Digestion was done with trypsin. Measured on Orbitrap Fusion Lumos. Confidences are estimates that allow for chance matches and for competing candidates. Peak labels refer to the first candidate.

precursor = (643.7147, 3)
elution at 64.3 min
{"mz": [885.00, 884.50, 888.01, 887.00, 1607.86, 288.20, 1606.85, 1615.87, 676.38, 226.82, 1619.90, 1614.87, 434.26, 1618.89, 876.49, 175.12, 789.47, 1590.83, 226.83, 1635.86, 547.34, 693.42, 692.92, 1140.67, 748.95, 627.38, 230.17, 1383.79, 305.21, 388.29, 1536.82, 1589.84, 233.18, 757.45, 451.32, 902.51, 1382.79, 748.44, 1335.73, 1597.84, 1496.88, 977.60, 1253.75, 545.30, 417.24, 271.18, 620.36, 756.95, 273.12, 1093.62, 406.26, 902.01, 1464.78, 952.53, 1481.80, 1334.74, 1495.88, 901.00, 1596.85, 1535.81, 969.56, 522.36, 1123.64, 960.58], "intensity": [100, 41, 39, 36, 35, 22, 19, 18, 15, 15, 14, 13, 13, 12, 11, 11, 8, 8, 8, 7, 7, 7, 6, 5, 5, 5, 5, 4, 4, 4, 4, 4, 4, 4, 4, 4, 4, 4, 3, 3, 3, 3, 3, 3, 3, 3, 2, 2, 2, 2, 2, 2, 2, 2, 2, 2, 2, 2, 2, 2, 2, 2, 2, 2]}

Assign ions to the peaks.
175.12: y1 +R
288.20: y2 +L
417.24: y3 +E
545.30: y4 +Q
977.60: y5 +K[TMTpro]
1140.67: y6 +Y
1253.75: y7 +I
627.38: y7++
1382.79: y8 +E
1495.88: y9 +I
748.44: y9++
434.26: b1 +[TMTpro]-E
547.34: b2 +I
676.38: b3 +E
789.47: b4 +I
952.53: b5 +Y
692.92: b6++ +K[TMTpro]
756.95: b7++ +Q
271.18: y2-NH3
960.58: y5-NH3
1123.64: y6-NH3
406.26: a1
305.21: whole tag
693.42: b6++ M+1
748.95: y9++ M+1
757.45: b7++ M+1
1383.79: y8 M+1
1496.88: y9 M+1

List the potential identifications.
{"[TMTpro]-EIEIYK[TMTpro]QELR": "secure"}

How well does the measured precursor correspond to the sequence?
With a calculated m/z of 643.7149, the error comes to -0.3 ppm.

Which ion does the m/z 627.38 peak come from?
You are looking at y7++ at m/z 627.38, which corresponds to the last 7 residues (IYKQELR), charge 2+.